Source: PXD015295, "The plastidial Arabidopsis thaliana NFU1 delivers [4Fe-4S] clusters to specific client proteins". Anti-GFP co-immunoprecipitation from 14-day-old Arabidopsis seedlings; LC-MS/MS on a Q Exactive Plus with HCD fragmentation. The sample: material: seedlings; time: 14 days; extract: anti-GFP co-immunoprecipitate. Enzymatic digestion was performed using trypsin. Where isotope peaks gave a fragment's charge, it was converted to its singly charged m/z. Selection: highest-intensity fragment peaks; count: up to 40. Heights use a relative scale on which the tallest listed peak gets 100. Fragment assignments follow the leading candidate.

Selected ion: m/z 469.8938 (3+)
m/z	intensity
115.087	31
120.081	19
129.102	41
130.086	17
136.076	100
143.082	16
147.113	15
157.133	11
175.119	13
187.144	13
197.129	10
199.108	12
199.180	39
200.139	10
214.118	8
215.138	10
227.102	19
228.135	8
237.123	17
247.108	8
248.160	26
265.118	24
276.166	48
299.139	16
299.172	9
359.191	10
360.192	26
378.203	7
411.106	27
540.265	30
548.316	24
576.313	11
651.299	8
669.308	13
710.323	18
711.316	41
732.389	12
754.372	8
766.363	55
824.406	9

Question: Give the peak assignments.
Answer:
147.113,y1 +K
248.160,y2 +T
540.265,y4 +YE
669.308,y5 +E
766.363,y6 +P
215.138,b2 +LT
378.203,b3 +Y
129.102,y1-H2O
130.086,y1-NH3
359.191,y3-H2O
651.299,y5-H2O
197.129,b2-H2O
360.192,b3-H2O
187.144,a2
199.108,internal TP
227.102,internal PE
237.123,internal TY-CO
247.108,internal TY-H2O
265.118,internal TY
136.076,immonium Y

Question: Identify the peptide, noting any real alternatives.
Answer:
1) LTYYTPEYETK (very high)

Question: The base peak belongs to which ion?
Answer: Peak at m/z 136.076, assigned immonium Y: the immonium ion of tyrosine.